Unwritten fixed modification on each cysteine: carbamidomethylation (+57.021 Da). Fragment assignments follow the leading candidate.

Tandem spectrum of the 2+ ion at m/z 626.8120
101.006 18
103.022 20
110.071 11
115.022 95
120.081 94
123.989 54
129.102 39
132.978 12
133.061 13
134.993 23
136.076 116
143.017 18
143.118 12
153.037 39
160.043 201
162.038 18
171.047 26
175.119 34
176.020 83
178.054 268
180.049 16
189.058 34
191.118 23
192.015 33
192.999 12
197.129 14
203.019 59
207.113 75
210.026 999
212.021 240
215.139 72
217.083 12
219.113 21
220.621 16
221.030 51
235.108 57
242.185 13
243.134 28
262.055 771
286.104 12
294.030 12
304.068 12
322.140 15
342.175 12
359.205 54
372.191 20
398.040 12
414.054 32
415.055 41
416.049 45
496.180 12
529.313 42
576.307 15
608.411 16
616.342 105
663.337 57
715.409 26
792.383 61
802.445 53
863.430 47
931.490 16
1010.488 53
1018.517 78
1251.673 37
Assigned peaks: 120.08 -> immonium F, 175.12 -> y1, 215.14 -> a2, 243.13 -> b2, 372.19 -> b3-18, 576.31 -> y5, 663.34 -> y6, 792.38 -> y7, 863.43 -> y8, 1010.49 -> y9
Match: EIFAESTAQTR (prob. 90%)
Elemental formula: C53H85N15O20
Error: -0.1 ppm
Matched intensity: 10%
Cleavages seen: 6 of 10

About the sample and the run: The protease here was trypsin. The peptides were measured on Orbitrap Fusion. Fragments with a clear isotope pattern were recalculated as singly charged ions.